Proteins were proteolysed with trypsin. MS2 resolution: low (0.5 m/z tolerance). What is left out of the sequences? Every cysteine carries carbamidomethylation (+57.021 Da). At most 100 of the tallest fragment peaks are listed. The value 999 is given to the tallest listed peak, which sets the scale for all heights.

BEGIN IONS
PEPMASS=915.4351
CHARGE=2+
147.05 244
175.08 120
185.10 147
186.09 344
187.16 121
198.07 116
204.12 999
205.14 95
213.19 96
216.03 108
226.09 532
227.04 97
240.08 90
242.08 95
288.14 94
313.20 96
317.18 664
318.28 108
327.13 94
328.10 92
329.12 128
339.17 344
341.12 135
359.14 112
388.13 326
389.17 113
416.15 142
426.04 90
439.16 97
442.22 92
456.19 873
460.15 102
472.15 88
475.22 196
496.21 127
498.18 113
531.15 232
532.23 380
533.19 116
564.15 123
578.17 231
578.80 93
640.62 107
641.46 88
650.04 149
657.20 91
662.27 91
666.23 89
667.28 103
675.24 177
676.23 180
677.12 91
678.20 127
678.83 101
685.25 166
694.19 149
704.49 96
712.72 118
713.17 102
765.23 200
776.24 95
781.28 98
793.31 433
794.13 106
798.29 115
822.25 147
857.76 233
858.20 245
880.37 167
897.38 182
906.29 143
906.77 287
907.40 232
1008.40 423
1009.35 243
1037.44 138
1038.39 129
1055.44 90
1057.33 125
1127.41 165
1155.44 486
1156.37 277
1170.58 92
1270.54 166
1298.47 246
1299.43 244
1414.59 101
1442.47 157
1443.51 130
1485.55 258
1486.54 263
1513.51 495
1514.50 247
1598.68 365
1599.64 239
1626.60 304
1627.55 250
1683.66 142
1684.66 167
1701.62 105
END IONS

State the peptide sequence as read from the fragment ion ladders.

The precursor appears at m/z 915.4351 with charge 2+; its neutral mass is 1828.856 Da.

y ions: C-terminus first, starting mass water plus a proton (19.018):
y1 147.05: +128.03 = K/Q
y2 204.12: +57.07 = G
y3 317.18: +113.06 = L/I
y4 388.13: +70.95 = A
y5 475.22: +87.09 = S
y6 532.23: +57.01 = G
y? 675.24: +143.01 = residues not identified by this step
y? 822.25: +147.01 = F
y? 1037.44: +215.19 = a gap that may be K/Q + S, or N + T (this step gives no order)
y? 1414.59: +377.15 = residues not identified by this step
From: last y ion; to: whole peptide (MH+); difference: 415.27 = residues not identified by this step

Start at 1.007 (a proton) and follow the b series from the N-terminus:
b? 416.15: +415.14 = residues not identified by this step
b? 531.15: +115.00 = D
b? 694.19: +163.04 = Y
b? 793.31: +99.12 = V
b? 880.37: +87.06 = S
b? 1008.40: +128.03 = K/Q
b? 1155.44: +147.04 = F
b? 1298.47: +143.03 = residues not identified by this step
b? 1442.47: +144.00 = a gap that may be G + S (this step gives no order)
b? 1513.51: +71.04 = A
b? 1626.60: +113.09 = L/I
b? 1683.66: +57.06 = G
The gap from the last b ion to the whole peptide (MH+, less water) is 128.19, which corresponds to K/Q

From these steps alone: [415.14]DYVS(K/Q)F[143.03]GSALG(K/Q). Read L as L or I.

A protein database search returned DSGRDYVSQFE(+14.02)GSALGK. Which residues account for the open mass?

415.14: DSGR, 415.182 by calculation
143.03: E(+14.02), 143.058 by calculation
The peptide's calculated mass is 1828.859 Da.

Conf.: 0.90
Fragment ions: [(147.05, "y1"), (204.12, "y2"), (317.18, "y3"), (388.13, "y4"), (475.22, "y5"), (532.23, "y6"), (675.24, "y7"), (822.25, "y8"), (1037.44, "y10"), (1414.59, "y13"), (416.15, "b4"), (531.15, "b5"), (694.19, "b6"), (793.31, "b7"), (880.37, "b8"), (1008.40, "b9"), (1155.44, "b10"), (1298.47, "b11"), (1442.47, "b13"), (1513.51, "b14"), (1626.60, "b15"), (1683.66, "b16"), (186.09, "y2-H2O"), (242.08, "b3-H2O"), (676.23, "b6-H2O"), (776.24, "b7-NH3"), (175.08, "a2"), (666.23, "a6"), (765.23, "a7"), (1127.41, "a10"), (1270.54, "a11"), (1485.55, "a14"), (1598.68, "a15"), (906.29, "precursor-H2O²⁺"), (389.17, "y4 M+1"), (533.19, "y6 M+1"), (794.13, "b7 M+1"), (1009.35, "b9 M+1"), (1156.37, "b10 M+1"), (1299.43, "b11 M+1"), (1443.51, "b13 M+1"), (1514.50, "b14 M+1"), (1627.55, "b15 M+1"), (1684.66, "b16 M+1")]